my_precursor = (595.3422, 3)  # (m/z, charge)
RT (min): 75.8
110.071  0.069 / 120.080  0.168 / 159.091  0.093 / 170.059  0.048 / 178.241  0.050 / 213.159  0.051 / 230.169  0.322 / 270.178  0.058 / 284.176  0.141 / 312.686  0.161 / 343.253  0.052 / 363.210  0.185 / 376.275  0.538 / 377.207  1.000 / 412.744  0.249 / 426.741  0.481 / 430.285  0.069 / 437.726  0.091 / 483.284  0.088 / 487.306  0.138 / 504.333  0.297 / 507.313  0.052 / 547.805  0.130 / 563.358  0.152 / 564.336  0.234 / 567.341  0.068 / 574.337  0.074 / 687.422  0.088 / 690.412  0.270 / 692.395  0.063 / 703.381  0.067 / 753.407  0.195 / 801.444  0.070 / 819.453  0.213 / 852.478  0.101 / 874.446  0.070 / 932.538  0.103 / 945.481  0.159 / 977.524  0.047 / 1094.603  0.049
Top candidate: [TMT6plex]-ISHGEVLEWQK[TMT6plex]
How sure: almost certain
Monoisotopic mass: 1783.0034 Da
Explained intensity: 72%
Cleavages seen: 10 of 10
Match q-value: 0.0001
Protein: Arsenite-resistance protein 2 (SRRT, A0ABI7W8R1)
Location: 653-663
Species: Felis catus
Observed mass: 1783.005 Da
Order not fixed by the main ion series: none
Assigned peaks: 110.071: imm(H), 159.091: imm(W), 213.159: int. VL, 230.169: cleaved tag, 284.176: b3++, 312.686: b4++, 343.253: b1, 376.275: y1, 377.207: b5++, 426.741: b6++, 430.285: b2, 483.284: b7++, 487.306: y2-NH3, 504.333: y2, 547.805: b8++, 567.341: b3, 690.412: y3, 753.407: b5, 801.444: y4-H2O, 819.453: y4, 852.478: b6, 932.538: y5, 1094.603: b8

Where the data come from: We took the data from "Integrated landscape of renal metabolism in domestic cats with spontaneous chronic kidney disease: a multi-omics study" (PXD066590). Taxon: Felis catus. The digest was prepared with trypsin. Instrument for these spectra: Orbitrap Fusion Lumos.